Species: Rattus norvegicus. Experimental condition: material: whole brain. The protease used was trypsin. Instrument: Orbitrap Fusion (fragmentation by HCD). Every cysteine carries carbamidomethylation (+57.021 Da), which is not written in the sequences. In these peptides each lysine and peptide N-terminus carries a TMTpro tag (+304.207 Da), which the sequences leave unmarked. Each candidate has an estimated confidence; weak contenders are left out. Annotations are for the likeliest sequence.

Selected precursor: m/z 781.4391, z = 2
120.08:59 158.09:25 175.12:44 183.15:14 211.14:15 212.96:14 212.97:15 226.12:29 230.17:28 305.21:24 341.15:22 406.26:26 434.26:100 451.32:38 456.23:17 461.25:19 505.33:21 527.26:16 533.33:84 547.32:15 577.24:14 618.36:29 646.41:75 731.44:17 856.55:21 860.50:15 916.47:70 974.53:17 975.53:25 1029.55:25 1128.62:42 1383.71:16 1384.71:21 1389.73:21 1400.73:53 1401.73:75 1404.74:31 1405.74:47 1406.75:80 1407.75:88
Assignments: 158.09 (y1-17) | 175.12 (y1) | 305.21 (tag ion) | 406.26 (a1) | 434.26 (b1) | 456.23 (internal PLMN) | 461.25 (y5) | 505.33 (a2) | 527.26 (internal PLMNA) | 533.33 (b2) | 646.41 (b3) | 856.55 (b5) | 916.47 (y9) | 1029.55 (y10) | 1128.62 (y11)
Putative IDs:
1. EVLPLMNAAGSR | high, 99%
Theoretical neutral mass: 1560.8619 Da
Bond coverage: 6 of 11
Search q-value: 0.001
Protein's organism: Rattus norvegicus
Residues the ladder does not order: P4-L5, M6-N7, A8-S11